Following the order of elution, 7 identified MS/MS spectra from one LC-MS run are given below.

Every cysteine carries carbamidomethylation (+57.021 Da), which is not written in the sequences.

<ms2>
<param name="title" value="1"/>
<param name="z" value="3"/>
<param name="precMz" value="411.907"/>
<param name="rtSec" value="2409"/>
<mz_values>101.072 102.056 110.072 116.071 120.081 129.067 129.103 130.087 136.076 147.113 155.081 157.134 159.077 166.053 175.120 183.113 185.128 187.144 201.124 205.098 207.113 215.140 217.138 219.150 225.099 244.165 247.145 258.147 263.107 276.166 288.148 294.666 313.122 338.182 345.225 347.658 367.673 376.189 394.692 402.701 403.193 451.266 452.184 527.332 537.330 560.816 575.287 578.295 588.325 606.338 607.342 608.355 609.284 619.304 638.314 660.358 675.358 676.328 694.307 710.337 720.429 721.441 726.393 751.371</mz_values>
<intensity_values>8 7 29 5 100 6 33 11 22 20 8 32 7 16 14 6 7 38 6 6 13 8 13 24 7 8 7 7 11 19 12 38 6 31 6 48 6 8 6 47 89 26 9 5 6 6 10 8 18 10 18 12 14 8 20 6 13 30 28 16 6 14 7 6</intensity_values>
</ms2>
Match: IDNGILAHKPR
Reliability: highly likely, 90%
Also possible: none found
Bond coverage: 5 of 10 | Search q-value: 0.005
Ion assignments:
110.072 → immonium H
175.120 → y1
201.124 → a2
537.330 → y4
560.816 → y10^2
608.355 → y5
721.441 → y6

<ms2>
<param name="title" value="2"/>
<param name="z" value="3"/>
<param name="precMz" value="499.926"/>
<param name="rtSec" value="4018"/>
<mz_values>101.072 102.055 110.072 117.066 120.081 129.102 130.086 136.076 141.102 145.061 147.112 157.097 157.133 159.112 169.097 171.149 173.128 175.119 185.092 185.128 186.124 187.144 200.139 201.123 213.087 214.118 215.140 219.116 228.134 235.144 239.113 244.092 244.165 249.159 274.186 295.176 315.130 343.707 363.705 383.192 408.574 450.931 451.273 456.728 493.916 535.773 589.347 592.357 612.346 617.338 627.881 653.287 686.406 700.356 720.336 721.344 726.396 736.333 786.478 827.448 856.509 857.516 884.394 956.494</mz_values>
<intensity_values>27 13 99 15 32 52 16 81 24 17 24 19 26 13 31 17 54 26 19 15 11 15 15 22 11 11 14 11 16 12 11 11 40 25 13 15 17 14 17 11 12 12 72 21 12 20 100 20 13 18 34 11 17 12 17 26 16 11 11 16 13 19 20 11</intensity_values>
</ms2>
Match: QDAINETHPFGIR
Reliability: highly likely, 90%
Also possible: none found
Bond coverage: 8 of 12 | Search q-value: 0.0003
Ion assignments:
101.072 → a1
102.055 → immonium E
110.072 → immonium H
120.081 → immonium F
175.119 → y1
244.092 → b2
295.176 → y5^2
315.130 → b3
363.705 → y6^2
493.916 → precursor-18^3
535.773 → y9^2
589.347 → y5
653.287 → b6-18
726.396 → y6
827.448 → y7
956.494 → y8

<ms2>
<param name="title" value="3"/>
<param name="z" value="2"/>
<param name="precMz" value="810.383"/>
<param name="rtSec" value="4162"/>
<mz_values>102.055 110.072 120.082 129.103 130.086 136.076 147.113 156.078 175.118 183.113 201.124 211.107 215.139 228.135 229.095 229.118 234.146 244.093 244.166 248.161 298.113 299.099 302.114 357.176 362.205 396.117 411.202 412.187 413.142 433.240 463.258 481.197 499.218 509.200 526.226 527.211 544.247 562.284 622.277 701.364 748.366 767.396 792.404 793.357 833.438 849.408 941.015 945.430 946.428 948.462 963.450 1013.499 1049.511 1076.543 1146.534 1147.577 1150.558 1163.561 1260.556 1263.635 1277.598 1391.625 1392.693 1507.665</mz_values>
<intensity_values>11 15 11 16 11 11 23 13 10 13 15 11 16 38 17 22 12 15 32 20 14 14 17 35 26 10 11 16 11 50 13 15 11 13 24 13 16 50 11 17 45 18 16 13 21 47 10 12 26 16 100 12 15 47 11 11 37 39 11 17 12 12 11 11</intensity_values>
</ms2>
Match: IDNNSINTWEANTK
Reliability: almost certain, 99%
Also possible: none found
Bond coverage: 12 of 13 | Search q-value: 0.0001
Ion assignments:
102.055 → immonium E
129.103 → y1-18
130.086 → y1-17
147.113 → y1
201.124 → a2
211.107 → b2-18
228.135 → internal IN
229.095 → internal NN
229.118 → b2
248.161 → y2
362.205 → y3
433.240 → y4
526.226 → b5-18
527.211 → b5-17
544.247 → b5
562.284 → y5
748.366 → y6
849.408 → y7
945.430 → y8-18
946.428 → y8-17
963.450 → y8
1076.543 → y9
1146.534 → y10-17
1163.561 → y10
1277.598 → y11

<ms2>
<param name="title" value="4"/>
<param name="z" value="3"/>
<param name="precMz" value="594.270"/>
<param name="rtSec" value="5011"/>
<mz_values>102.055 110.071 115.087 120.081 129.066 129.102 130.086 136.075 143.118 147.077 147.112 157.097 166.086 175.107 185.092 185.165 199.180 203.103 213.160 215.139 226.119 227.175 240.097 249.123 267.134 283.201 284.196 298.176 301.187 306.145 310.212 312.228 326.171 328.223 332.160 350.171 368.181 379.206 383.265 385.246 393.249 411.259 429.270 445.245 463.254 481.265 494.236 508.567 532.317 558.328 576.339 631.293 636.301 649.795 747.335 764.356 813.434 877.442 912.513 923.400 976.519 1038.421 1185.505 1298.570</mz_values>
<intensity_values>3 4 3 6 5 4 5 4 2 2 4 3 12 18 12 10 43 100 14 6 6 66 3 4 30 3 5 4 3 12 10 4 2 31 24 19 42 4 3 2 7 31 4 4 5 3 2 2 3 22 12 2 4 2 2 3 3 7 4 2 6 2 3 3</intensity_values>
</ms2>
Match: EQPQLFDEYHDGFR
Reliability: highly likely, 90%
Also possible: none found
Bond coverage: 8 of 13 | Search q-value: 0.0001
Ion assignments:
102.055 → a1
110.071 → immonium H
120.081 → immonium F
136.075 → immonium Y
240.097 → b2-18
379.206 → y3
494.236 → y4
508.567 → y12^3
631.293 → y5
649.795 → y10^2
923.400 → y7
1038.421 → y8
1185.505 → y9
1298.570 → y10

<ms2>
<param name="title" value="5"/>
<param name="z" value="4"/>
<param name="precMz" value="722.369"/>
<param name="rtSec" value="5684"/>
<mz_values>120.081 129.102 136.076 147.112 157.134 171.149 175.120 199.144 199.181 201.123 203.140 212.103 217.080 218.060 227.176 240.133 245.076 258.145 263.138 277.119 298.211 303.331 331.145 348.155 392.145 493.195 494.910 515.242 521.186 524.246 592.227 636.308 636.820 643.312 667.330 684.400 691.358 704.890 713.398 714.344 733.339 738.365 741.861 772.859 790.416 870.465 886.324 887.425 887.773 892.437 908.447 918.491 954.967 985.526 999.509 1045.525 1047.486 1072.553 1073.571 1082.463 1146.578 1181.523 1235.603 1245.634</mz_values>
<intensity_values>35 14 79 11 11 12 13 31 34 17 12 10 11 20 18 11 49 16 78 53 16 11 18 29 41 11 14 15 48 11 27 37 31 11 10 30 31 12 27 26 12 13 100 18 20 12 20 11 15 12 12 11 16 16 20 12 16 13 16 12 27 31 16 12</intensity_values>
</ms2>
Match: IIPPYGIDAYTSIPNPEHAVANGPSHR
Reliability: highly likely, 90%
Also possible: none found
Bond coverage: 8 of 26 | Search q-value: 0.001
Ion assignments:
136.076 → immonium Y
175.120 → y1
199.181 → a2
227.176 → b2
494.910 → y14^3
636.308 → y12^2
667.330 → y6
733.339 → y14-17^2
738.365 → y7
741.861 → y14^2
887.425 → y25^3
892.437 → y17^2
1045.525 → y10
1235.603 → b24-18^2

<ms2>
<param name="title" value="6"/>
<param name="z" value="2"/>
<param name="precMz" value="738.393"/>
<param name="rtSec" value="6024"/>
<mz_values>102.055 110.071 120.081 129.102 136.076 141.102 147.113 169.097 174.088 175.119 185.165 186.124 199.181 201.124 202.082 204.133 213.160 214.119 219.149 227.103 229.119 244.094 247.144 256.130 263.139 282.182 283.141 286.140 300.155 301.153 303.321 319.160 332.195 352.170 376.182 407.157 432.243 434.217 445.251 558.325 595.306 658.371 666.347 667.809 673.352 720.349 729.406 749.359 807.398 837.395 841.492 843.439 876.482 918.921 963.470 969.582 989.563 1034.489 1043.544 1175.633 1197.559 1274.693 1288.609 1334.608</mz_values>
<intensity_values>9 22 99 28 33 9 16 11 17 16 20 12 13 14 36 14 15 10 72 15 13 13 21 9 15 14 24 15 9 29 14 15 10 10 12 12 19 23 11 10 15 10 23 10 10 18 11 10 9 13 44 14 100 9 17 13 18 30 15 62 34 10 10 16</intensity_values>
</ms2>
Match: NSVGELPIAYIDGK
Reliability: almost certain, 99%
Also possible: none found
Bond coverage: 10 of 13 | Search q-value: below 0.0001
Ion assignments:
102.055 → immonium E
129.102 → y1-18
136.076 → immonium Y
147.113 → y1
174.088 → a2
186.124 → y2-18
202.082 → b2
204.133 → y2
282.182 → internal PIA
283.141 → b3-18
286.140 → internal VGE
300.155 → internal GEL
301.153 → b3
319.160 → y3
432.243 → y4
558.325 → internal PIAYI
595.306 → y5
666.347 → y6
673.352 → internal PIAYID
876.482 → y8
989.563 → y9
1175.633 → y11
1274.693 → y12

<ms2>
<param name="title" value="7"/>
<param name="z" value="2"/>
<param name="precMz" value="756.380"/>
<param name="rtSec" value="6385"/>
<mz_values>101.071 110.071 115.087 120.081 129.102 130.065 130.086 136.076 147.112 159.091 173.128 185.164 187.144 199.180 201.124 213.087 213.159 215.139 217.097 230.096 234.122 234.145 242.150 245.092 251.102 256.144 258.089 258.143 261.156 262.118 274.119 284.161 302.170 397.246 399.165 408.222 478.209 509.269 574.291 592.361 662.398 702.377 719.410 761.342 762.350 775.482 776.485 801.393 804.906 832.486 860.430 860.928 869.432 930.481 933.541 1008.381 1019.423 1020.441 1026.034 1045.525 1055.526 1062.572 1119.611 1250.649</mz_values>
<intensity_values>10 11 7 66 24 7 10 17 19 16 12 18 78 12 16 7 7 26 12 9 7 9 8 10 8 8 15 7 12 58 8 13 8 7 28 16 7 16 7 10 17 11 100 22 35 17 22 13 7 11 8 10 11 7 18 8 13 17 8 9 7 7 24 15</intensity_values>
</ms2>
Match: FNMGETIPLTFNK
Reliability: almost certain, 99%
Also possible: none found
Bond coverage: 10 of 12 | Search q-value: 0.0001
Ion assignments:
120.081 → immonium F
129.102 → y1-18
130.086 → y1-17
147.112 → y1
234.122 → a2
245.092 → b2-17
261.156 → y2
262.118 → b2
408.222 → y3
509.269 → y4
702.377 → y6-17
719.410 → y6
832.486 → y7
933.541 → y8
1062.572 → y9
1119.611 → y10
1250.649 → y11

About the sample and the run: For digestion, trypsin was used. The spectra were recorded with HCD fragmentation.